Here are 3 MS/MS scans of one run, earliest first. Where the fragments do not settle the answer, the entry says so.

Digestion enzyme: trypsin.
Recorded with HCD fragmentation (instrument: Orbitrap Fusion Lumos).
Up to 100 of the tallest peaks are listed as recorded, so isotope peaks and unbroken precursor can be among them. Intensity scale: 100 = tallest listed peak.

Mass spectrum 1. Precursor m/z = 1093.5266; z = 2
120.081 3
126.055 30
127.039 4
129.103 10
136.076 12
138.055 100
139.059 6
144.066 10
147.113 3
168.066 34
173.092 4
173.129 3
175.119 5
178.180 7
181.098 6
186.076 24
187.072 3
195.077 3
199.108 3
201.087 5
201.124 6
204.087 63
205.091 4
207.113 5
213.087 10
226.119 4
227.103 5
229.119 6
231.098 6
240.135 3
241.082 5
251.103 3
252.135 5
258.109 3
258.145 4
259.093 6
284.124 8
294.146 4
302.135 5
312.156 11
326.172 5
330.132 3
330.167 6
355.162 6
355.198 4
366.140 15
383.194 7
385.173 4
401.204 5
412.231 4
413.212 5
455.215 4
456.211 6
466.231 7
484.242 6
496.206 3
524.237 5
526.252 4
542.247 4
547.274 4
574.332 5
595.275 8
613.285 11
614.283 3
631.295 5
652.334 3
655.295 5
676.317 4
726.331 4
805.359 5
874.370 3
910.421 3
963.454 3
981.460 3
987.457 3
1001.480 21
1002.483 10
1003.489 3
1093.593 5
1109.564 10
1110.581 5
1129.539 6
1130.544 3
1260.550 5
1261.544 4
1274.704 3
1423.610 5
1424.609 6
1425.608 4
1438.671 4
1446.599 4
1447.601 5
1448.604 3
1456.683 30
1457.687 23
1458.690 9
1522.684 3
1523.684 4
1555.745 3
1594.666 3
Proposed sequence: ETVETAVPTEGAPVEEAEAEK
Assignment confidence: firm
Could also be: none close
Modifications: none
Bond coverage: 10 of 20
Neutral mass: 2185.039 Da
Order not fixed by the main ion series: E1-T2, E4-A6, P8-E10, G11-A12, P13-V14, A17-E20
Peak annotations:
129.103 → y(1)-H2O
147.113 → y(1)
213.087 → b(2)-H2O
231.098 → b(2)
258.145 → y(2)-H2O
312.156 → b(3)-H2O
330.167 → b(3)
542.247 → b(5)-H2O
547.274 → y(5)
613.285 → b(6)-H2O
614.283 → b(6)-H2O isotope
631.295 → b(6)
676.317 → y(6)
805.359 → y(7)
1001.480 → y(9)
1002.483 → y(9) isotope
1003.489 → y(9) 2nd isotope
1129.539 → y(11)
1130.544 → y(11) isotope
1438.671 → y(14)-H2O
1456.683 → y(14)
1457.687 → y(14) isotope
1458.690 → y(14) 2nd isotope
1555.745 → y(15)

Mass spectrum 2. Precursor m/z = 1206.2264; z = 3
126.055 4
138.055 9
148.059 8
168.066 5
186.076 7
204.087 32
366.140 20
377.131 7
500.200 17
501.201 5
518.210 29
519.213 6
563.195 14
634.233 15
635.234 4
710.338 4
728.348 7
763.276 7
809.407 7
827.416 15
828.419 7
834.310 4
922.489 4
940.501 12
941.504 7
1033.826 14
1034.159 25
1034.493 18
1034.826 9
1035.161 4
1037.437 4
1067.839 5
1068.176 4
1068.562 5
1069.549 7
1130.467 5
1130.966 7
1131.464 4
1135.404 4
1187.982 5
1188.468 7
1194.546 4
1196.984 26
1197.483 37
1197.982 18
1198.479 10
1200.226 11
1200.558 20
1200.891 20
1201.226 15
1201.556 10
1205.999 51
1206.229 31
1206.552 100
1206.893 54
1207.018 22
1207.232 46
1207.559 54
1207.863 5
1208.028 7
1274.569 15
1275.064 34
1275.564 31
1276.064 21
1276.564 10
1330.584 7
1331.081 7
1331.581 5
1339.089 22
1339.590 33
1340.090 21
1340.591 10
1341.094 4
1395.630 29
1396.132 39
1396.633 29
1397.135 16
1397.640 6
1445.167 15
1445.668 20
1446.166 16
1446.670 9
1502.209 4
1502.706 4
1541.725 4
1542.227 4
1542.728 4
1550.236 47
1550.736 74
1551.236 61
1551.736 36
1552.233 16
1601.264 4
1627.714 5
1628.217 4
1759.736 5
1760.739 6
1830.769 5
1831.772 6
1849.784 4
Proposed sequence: EATDTPIVIQPASATETTQ[Deamidated]LTADSHPSYHTDGFN
Assignment confidence: tentative
Could also be: EATDTPIVIQ[Deamidated]PASATETTQLTADSHPSYHTDGFN (speculative)
Positional isomers that this scan does not fully resolve.
Neutral mass: 3615.657 Da
Peak annotations under the best match:
500.200 → b(5)-H2O
501.201 → b(5)-H2O isotope
518.210 → b(5)
519.213 → b(5) isotope
710.338 → b(7)-H2O
728.348 → b(7)
809.407 → b(8)-H2O
827.416 → b(8)
828.419 → b(8) isotope
922.489 → b(9)-H2O
940.501 → b(9)
941.504 → b(9) isotope
1037.437 → y(9)
1068.562 → b(10)
1200.226 → parent-H2O 3+
1200.558 → parent-H2O 3+ isotope
1200.891 → parent-H2O 3+ 2nd isotope
1201.226 → parent-H2O 3+ 3rd isotope
1206.229 → parent 3+
1275.064 → y(24) 2+
1275.564 → y(24) 2+ isotope
1276.064 → y(24) 2+ 2nd isotope
1276.564 → y(24) 2+ 3rd isotope
1330.584 → y(25)-NH3 2+
1331.081 → y(25)-NH3 2+ isotope
1331.581 → y(25)-NH3 2+ 2nd isotope
1339.089 → y(25) 2+
1339.590 → y(25) 2+ isotope
1340.090 → y(25) 2+ 2nd isotope
1340.591 → y(25) 2+ 3rd isotope
1395.630 → y(26) 2+
1396.132 → y(26) 2+ isotope
1396.633 → y(26) 2+ 2nd isotope
1397.135 → y(26) 2+ 3rd isotope
1445.167 → y(27) 2+
1445.668 → y(27) 2+ isotope
1446.166 → y(27) 2+ 2nd isotope
1446.670 → y(27) 2+ 3rd isotope
1541.725 → y(29)-NH3 2+
1542.227 → y(29)-NH3 2+ isotope
1542.728 → y(29)-NH3 2+ 2nd isotope
1550.236 → y(29) 2+
1550.736 → y(29) 2+ isotope
1551.236 → y(29) 2+ 2nd isotope
1551.736 → y(29) 2+ 3rd isotope

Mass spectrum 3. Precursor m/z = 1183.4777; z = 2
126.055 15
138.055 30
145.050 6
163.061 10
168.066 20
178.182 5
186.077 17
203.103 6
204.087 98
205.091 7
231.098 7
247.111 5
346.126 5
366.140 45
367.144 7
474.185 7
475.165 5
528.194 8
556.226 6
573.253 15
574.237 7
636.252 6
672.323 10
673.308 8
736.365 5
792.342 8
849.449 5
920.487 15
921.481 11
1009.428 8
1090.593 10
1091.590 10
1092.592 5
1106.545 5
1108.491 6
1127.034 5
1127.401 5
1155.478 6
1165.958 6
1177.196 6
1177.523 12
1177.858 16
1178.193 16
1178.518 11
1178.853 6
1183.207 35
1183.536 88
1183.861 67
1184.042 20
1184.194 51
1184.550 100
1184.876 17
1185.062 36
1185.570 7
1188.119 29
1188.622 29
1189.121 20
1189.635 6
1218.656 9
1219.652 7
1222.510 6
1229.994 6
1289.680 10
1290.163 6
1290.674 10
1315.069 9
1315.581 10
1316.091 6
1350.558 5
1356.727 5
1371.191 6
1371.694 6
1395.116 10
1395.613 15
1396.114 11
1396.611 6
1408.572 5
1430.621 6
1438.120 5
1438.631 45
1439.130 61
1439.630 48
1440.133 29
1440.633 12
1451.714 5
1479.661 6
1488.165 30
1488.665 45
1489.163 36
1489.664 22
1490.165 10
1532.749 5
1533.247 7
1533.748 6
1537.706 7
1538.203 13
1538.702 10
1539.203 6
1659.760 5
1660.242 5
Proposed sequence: DEGDYFC[Carbamidomethyl]ELQ[Deamidated]VSGAN[Deamidated]PM[Oxidation]SSNK
Assignment confidence: speculative
Could also be: DEGDYFC[Carbamidomethyl]ELQ[Deamidated]VSGANPM[Oxidation]SSN[Deamidated]K (speculative)
Positional isomers that this scan does not fully resolve.
Neutral mass: 2364.941 Da
Peak annotations under the best match:
1009.428 → y(10)
1108.491 → y(11)
1479.661 → y(14)